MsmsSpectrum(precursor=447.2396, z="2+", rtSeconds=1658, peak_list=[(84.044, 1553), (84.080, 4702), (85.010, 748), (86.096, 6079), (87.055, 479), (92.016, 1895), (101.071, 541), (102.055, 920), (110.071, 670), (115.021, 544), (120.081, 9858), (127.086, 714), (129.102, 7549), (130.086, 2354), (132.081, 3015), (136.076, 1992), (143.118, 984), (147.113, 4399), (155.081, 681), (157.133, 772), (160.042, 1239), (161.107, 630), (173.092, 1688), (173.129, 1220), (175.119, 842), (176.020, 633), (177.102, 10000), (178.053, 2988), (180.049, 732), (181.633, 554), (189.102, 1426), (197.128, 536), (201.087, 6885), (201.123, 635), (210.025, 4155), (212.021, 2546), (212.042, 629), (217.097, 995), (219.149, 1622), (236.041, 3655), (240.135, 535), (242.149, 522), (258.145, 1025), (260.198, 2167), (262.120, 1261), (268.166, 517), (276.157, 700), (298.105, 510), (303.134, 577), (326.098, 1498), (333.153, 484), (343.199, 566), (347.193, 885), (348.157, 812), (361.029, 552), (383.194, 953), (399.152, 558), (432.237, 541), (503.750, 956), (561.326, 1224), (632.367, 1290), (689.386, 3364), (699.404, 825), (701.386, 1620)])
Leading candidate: [Carbamidomethyl]-FGALTAEK
Assignment confidence: 85%
Close rivals: nothing close
Modified residues: carbamidomethylation on the N-terminus | Elemental formula: C40H64N10O13 | Calculated mass: 892.4654 Da | Explained intensity: 50% | Cleavages seen: 6 of 7 | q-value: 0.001 | Measured neutral mass: 892.465 Da
Peak annotations: [(177.102, "a1+"), (120.081, "immonium F"), (129.102, "y1-H2O+"), (86.096, "immonium L/I"), (84.080, "immonium K-NH3"), (147.113, "y1+"), (689.386, "y7+"), (130.086, "y1-NH3+"), (84.044, "immonium E-H2O"), (632.367, "y6+"), (262.120, "b2+"), (561.326, "y5+"), (258.145, "y2-H2O+"), (102.055, "immonium E"), (347.193, "y3+"), (276.157, "y2+"), (343.199, "int GALT"), (242.149, "int GAL"), (333.153, "b3+")]

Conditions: This one is from Mus musculus. The sample: material: keratinocytes; genotype: Cre-inducible TurboID-MAP3K1 transgenic. The protease used was trypsin. Recorded with HCD fragmentation (instrument: Orbitrap Eclipse).